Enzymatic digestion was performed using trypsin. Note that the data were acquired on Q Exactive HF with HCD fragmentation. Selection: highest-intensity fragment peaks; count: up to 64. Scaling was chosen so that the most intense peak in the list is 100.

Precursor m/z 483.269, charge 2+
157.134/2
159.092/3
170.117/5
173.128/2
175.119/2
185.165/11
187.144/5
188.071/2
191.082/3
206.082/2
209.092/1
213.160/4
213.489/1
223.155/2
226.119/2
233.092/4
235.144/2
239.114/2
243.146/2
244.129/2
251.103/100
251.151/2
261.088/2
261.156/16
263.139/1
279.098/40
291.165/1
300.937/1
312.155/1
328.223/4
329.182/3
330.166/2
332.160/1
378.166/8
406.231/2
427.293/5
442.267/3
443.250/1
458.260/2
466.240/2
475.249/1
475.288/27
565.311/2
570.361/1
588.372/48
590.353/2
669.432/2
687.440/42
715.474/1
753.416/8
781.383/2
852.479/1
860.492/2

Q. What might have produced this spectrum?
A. DYVLK[hydroxyisobutyryl]NK
Confidence in the match: 0.90

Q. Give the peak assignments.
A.
  261.16 y2 +NK
  475.29 y3 +K[hydroxyisobutyryl]
  588.37 y4 +L
  687.44 y5 +V
  279.10 b2 +DY
  378.17 b3 +V
  243.15 y2-H2O
  244.13 y2-NH3
  458.26 y3-NH3
  570.36 y4-H2O
  261.09 b2-H2O
  251.10 a2
  185.17 internal-VL-CO
  213.16 internal-VL
  235.14 internal-YV-CO
  263.14 internal-YV
  328.22 internal-LK[hydroxyisobutyryl]
  329.18 internal-K[hydroxyisobutyryl]N
  427.29 internal-VLK[hydroxyisobutyryl]
  442.27 internal-LK[hydroxyisobutyryl]N
  590.35 internal-YVLK[hydroxyisobutyryl]

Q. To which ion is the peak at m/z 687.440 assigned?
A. The ion observed at m/z 687.440 is y5. It represents the last 5 residues (VLKNK), charge 1+.

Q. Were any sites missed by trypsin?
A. It has none.

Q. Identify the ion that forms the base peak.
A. The ion at m/z 251.103 is a2, corresponding to the first 2 residues (DY), charge 1+, minus CO.